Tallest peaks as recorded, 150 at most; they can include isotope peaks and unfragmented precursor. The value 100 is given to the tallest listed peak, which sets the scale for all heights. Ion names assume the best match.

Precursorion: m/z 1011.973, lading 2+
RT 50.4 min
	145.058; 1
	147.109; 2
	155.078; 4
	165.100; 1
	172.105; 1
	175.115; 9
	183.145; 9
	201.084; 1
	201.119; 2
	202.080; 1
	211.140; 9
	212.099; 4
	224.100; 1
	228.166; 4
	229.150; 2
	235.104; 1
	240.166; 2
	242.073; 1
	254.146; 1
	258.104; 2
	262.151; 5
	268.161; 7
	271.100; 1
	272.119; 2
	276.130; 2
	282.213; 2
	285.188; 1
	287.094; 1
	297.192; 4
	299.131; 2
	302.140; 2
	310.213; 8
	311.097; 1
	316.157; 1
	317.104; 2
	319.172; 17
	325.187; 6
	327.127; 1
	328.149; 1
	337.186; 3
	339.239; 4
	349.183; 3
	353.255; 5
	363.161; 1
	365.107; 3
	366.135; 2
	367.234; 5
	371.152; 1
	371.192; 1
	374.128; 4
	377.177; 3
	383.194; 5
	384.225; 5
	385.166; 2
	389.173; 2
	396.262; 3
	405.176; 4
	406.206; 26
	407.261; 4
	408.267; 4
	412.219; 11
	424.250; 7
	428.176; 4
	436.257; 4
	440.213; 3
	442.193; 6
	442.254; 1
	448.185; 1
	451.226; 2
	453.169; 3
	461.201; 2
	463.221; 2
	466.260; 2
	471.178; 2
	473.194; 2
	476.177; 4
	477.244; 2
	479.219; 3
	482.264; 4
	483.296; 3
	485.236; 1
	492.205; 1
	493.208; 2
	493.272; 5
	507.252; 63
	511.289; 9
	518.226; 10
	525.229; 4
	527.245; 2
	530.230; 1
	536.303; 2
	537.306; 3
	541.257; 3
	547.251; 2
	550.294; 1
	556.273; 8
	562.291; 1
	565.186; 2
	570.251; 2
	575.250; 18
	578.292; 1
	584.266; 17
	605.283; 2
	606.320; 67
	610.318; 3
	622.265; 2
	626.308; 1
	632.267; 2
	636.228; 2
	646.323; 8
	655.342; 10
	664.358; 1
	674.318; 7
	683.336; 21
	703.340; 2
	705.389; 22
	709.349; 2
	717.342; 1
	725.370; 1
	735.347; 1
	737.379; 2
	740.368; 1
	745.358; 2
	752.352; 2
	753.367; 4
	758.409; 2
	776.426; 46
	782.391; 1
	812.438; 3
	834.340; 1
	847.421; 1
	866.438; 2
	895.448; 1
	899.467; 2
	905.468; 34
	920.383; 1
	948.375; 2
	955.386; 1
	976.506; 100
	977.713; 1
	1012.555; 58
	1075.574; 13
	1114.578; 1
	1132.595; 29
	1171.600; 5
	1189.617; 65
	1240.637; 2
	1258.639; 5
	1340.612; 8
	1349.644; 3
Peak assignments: y2 262.15, y3 319.17, y4 406.21, y5 507.25, y6 606.32, y7 705.39, y8 776.43, y9 905.47, y10 976.51, y11 1075.57, y12 1132.60, y13 1189.62, y14 1340.61, b5 374.13, b7 584.27, b8 683.34, b11 948.38, y8-H2O 758.41, y12-H2O 1114.58, y13-H2O 1171.60, b6-H2O 453.17, a7 556.27, a8 655.34, a11 920.38, int. PLV 310.21, int. GGPL 325.19, int. GPLV 367.23, int. VAEA 371.19, int. PLVC[Trioxidation]G 518.23, int. PLVC[Trioxidation]GG 575.25
Best hit: GDSGGPLVC[Trioxidation]GGVAEAVVTSGSR
Assignment confidence: strong
Modifications: trioxidation on C9; Calculated mass: 2021.9324 Da; Share of listed intensity explained: 62%; Species: Canis lupus; Order not shown by the fragments: G1-G5, P6-L7, S21-R22

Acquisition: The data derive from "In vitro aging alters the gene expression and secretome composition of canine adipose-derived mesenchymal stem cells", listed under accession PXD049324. Taxonomy: Canis lupus familiaris. 48 h serum-free DMEM conditioned medium; TCA/deoxycholate precipitation, DTT/IAA, trypsin digestion; EASY-nLC 1200 C18 2 h gradient; Q Exactive Plus DDA top-12. Sample details: strain: adipose-derived mesenchymal stem cells; material: secretome (conditioned culture medium); health: healthy donor; medium: serum-free DMEM low glucose, 48 h; extract: TCA/deoxycholate protein precipitation, trypsin digest. The peptides result from digestion with trypsin. The mass spectrometer was Q Exactive Plus.